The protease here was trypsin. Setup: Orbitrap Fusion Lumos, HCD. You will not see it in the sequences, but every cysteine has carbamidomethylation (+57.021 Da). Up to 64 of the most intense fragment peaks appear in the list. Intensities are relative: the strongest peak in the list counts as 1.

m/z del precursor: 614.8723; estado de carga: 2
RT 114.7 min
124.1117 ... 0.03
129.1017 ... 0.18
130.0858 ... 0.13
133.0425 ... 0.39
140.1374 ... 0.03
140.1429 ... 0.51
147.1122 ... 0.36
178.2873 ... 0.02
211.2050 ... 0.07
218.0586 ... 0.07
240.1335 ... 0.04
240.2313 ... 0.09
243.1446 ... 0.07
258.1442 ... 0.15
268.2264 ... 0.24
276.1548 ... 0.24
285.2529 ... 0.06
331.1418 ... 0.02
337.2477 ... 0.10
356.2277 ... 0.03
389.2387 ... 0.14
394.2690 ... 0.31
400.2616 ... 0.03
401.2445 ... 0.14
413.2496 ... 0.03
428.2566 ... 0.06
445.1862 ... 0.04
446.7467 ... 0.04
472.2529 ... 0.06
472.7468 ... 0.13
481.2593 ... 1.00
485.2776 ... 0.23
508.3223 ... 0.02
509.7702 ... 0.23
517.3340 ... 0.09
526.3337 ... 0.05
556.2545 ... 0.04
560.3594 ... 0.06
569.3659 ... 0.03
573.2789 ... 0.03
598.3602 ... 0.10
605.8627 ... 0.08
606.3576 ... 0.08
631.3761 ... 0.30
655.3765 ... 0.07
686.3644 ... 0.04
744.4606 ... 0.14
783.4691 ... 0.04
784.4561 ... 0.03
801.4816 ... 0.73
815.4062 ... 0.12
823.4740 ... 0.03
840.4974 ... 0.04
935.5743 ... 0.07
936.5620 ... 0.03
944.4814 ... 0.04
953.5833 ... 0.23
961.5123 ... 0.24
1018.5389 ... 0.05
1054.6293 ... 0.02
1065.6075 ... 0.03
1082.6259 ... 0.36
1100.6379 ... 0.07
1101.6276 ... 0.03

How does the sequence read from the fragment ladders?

Neutral mass 1227.730 Da (precursor m/z 614.8723, 2+).

The y series is read from the C-terminus and starts from water plus a proton (19.018):
y1 147.1122: +128.0944 = K
y2 276.1548: +129.0426 = E
y3 389.2387: +113.0839 = L/I
y4 517.3340: +128.0953 = K
y5 631.3761: +114.0421 = N
y6 744.4606: +113.0845 = L/I
y7 801.4816: +57.0210 = G
y8 961.5123: +160.0307 = C(+57.02)
MH+ - last y ion: 267.23 = G with the terminal +210.20

The b-ion series, read from the N-terminus, with a start of 1.007 (one proton):
b1 268.2264: +267.2191 = G with the terminal +210.20
b2 428.2566: +160.0302 = C(+57.02)
b3 485.2776: +57.0210 = G
b4 598.3602: +113.0826 = L/I
b6 840.4974: +242.1372 = a gap (could be E + L/I, or K + N, in either order)
b7 953.5833: +113.0859 = L/I
b8 1082.6259: +129.0426 = E
What is left from the last b ion to MH+ less water: 128.10 = K

matched_peptide = (myr)-GCGLNKLEK; calculated_mass = 1227.726 Da. Telling L from I takes more than these masses.

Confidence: 90%
Ions assigned: 147.1122: y1, 276.1548: y2, 389.2387: y3, 517.3340: y4, 631.3761: y5, 744.4606: y6, 801.4816: y7, 401.2445: y7 2+, 961.5123: y8, 481.2593: y8 2+, 268.2264: b1, 428.2566: b2, 485.2776: b3, 598.3602: b4, 840.4974: b6, 953.5833: b7, 1082.6259: b8, 129.1017: y1-H2O, 130.0858: y1-NH3, 258.1442: y2-H2O, 783.4691: y7-H2O, 784.4561: y7-NH3, 944.4814: y8-NH3, 472.2529: y8-H2O 2+, 472.7468: y8-NH3 2+, 823.4740: b6-NH3, 935.5743: b7-H2O, 936.5620: b7-NH3, 1065.6075: b8-NH3, 240.2313: a1, 400.2616: a2, 1054.6293: a8, 605.8627: p-H2O 2+, 606.3576: p-NH3 2+, 218.0586: internal CG, 243.1446: internal NK, 331.1418: internal CGL, 356.2277: internal LNK, 413.2496: internal GLNK, 445.1862: internal CGLN, 133.0425: imm(C(cam))